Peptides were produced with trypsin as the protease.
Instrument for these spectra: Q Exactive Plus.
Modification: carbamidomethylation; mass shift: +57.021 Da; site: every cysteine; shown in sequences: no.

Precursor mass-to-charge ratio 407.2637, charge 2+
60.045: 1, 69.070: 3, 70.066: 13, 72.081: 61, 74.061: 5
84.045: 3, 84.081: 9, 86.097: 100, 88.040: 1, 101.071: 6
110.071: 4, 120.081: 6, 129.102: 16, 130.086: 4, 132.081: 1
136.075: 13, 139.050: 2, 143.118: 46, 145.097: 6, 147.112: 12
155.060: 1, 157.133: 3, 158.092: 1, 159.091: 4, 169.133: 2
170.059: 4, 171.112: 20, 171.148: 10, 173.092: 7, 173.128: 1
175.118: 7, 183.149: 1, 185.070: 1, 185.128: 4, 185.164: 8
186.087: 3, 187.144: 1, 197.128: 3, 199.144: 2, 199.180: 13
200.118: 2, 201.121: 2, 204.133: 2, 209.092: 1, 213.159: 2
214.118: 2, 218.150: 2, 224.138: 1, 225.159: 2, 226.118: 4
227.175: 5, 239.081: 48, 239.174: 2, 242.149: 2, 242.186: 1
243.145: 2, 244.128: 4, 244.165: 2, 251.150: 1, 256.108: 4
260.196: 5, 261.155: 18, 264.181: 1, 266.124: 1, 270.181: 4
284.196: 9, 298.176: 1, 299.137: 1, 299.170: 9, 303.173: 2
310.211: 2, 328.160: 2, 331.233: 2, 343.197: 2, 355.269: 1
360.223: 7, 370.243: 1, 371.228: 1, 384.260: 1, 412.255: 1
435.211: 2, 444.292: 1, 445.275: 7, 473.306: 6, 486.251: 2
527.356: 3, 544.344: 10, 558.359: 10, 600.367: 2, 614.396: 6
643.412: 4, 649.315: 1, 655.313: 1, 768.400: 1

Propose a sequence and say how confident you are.
GLVALVNK, very strong, 99%

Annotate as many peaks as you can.
imm V (72.081), imm K-NH3 (84.081), imm L/I (86.097), y1-H2O (129.102), y1-NH3 (130.086), a2 (143.118), y1 (147.112), int AL-CO (157.133), b2 (171.112), int AL (185.128), int LV-CO (185.164), int LV (213.159), int VN (214.118), a3 (242.186), y2-H2O (243.145), y2-NH3 (244.128), y2 (261.155), b3 (270.181), int LVA (284.196), y3-NH3 (343.197), y3 (360.223), y4 (473.306), y5 (544.344), y6 (643.412)